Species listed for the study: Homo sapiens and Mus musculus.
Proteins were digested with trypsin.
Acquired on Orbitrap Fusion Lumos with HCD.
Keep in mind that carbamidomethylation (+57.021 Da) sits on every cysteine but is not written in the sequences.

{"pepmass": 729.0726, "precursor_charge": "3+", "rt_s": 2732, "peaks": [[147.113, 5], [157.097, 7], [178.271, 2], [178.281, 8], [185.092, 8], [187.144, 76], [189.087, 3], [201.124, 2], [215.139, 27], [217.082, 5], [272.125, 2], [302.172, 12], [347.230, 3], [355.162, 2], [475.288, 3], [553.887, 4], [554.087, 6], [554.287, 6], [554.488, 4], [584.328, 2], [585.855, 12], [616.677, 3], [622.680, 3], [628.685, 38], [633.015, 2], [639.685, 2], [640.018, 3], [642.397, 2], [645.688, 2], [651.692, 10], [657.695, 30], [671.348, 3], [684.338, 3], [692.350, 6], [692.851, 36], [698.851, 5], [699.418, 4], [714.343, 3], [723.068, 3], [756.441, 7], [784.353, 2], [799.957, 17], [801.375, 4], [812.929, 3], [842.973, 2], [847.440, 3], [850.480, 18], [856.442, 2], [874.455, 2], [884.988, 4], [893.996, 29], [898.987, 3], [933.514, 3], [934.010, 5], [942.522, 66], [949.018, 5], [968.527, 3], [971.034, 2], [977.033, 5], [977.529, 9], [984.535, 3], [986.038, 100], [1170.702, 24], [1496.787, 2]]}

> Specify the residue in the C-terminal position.
Lysine, i.e. K.

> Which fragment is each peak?
147.11 [y1 +K], 347.23 [y3 +SI], 475.29 [y4 +Q], 1170.70 [y10], 585.86 [y10++], 642.40 [y11++ +I], 699.42 [y12++ +N], 756.44 [y13++ +N], 799.96 [y14++ +S], 850.48 [y15++ +T], 894.00 [y16++ +S], 942.52 [y17++ +P], 628.69 [y17+++], 986.04 [y18++ +S], 657.70 [y18+++], 215.14 [b2 +TI], 302.17 [b3 +S], 884.99 [y16-H2O++], 933.51 [y17-H2O++], 934.01 [y17-NH3++], 977.03 [y18-H2O++], 977.53 [y18-NH3++], 187.14 [a2], 723.07 [prec-H2O+++], 157.10 [internal SP-CO], 185.09 [internal SP], 189.09 [internal ST], 201.12 [internal IS], 272.13 [internal SPS]

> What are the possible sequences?
#1 TISPSTSNNIPLMRVVQSIK | high, 99%